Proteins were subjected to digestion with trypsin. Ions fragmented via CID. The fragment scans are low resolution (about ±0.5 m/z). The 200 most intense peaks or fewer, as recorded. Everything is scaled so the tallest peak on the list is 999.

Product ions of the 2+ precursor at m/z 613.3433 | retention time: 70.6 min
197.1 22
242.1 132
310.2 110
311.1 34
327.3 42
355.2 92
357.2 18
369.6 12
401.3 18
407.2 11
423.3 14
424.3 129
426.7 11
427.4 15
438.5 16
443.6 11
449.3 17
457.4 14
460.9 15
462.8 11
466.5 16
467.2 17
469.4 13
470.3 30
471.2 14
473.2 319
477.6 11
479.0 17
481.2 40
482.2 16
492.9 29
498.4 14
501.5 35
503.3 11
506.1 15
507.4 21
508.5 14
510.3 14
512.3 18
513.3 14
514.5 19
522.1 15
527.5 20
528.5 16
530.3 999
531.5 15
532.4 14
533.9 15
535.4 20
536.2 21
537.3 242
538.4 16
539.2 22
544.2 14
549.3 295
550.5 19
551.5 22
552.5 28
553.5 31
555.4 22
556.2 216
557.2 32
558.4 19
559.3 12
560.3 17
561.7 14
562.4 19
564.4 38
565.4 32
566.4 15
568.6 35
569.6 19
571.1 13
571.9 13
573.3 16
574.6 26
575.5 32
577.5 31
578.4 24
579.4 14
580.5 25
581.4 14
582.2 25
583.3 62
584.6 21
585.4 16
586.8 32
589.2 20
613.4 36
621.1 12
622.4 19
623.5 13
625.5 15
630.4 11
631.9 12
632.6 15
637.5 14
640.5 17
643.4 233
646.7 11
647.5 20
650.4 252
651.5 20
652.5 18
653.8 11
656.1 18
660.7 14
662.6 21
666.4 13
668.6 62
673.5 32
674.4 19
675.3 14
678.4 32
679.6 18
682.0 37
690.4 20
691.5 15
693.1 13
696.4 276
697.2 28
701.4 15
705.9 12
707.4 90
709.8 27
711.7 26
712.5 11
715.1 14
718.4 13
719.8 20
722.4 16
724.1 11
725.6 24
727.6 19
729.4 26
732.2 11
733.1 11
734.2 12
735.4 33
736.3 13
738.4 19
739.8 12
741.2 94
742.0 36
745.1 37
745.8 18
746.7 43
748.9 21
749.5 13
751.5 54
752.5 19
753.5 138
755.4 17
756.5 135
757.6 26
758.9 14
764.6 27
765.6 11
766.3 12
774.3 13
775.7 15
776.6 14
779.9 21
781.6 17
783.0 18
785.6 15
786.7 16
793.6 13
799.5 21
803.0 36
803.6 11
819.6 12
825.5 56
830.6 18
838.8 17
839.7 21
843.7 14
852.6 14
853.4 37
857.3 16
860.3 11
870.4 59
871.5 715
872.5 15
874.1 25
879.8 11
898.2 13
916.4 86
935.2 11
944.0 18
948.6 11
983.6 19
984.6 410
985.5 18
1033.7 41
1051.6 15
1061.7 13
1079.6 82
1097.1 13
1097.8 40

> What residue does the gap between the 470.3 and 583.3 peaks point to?
A residue mass of 113.1, that of leucine or isoleucine (L/I), matches the observed gap of 113.0.

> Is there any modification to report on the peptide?
Yes, namely formylation on S5.

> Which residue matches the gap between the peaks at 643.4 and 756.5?
The two peaks differ by 113.1; this matches leucine or isoleucine (L/I), residue mass 113.1.

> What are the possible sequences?
GAILS(fo)LLGYYK
Match confidence: 0.90
Competing matches: nothing close

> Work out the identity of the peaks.
y2 = 310.2 | y3 = 473.2 | y4 = 530.3 | y5 = 643.4 | y6 = 756.5 | y7 = 871.5 | y8 = 984.6 | y9++ = 549.3 | b3 = 242.1 | b4 = 355.2 | b5 = 470.3 | b6 = 583.3 | b7 = 696.4 | b8 = 753.5 | b9 = 916.4 | b10 = 1079.6 | y7-H2O = 853.4 | b7-H2O = 678.4 | b8-H2O = 735.4 | a4 = 327.3 | b7-H2O isotope = 679.6 | b7 isotope = 697.2 | b8-H2O isotope = 736.3 | y6 isotope = 757.6 | y7 isotope = 872.5 | y8 isotope = 985.5

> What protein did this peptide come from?
Glutamate receptor 3 (Gria3, Q9Z2W9, Mus musculus), residues 141 to 151 (shared; other genes: 1).

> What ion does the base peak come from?
The peak at m/z 530.3 belongs to y4, i.e. the last 4 residues (GYYK), charge 1+.